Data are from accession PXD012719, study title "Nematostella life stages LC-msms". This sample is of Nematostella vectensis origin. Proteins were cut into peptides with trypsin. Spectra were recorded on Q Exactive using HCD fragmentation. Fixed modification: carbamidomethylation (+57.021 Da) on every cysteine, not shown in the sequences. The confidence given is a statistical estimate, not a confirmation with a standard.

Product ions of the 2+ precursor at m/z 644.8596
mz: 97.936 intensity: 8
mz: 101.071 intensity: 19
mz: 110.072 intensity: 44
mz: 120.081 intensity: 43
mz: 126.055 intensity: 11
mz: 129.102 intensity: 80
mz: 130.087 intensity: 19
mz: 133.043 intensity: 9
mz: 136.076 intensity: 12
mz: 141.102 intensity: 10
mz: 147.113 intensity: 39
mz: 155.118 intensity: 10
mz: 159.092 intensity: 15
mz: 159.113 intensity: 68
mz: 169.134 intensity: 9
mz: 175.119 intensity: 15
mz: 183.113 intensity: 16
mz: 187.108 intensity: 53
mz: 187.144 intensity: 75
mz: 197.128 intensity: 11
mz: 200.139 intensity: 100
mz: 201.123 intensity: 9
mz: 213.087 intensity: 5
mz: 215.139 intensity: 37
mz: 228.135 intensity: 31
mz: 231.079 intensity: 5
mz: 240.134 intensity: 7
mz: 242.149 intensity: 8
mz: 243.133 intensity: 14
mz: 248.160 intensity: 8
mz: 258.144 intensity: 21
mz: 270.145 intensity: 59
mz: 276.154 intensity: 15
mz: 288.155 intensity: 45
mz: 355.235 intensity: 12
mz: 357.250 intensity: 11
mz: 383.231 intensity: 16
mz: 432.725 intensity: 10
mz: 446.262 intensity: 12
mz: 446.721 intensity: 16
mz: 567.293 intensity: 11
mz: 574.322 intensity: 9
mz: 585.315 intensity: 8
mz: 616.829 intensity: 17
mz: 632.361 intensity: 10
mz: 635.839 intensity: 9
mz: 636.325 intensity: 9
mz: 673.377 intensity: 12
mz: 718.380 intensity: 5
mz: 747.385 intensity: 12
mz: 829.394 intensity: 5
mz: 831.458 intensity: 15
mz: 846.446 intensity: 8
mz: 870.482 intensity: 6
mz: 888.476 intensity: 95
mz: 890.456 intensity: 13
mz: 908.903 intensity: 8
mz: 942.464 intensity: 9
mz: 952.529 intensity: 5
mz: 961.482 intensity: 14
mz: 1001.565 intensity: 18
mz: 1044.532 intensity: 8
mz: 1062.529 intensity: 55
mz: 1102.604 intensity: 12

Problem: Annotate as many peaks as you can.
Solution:
mz,ion
147.113,y1
276.154,y2
446.262,y4
574.322,y5
673.377,y6
831.458,y8
888.476,y9
1001.565,y10
1102.604,y11
187.108,b2
288.155,b3
129.102,y1-H2O
130.087,y1-NH3
258.144,y2-H2O
870.482,y9-H2O
270.145,b3-H2O
383.231,b4-H2O
159.113,a2
228.135,internal IGG
101.071,immonium Q

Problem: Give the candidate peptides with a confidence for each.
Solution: SVTIGGTVQAVEK 99%

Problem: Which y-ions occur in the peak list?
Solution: y1, y2, y4, y5, y6, y8, y9, y10 and y11.

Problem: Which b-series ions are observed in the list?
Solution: b2 and b3.

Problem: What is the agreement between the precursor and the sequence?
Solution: Calculated m/z: 644.8590; error: +0.9 ppm.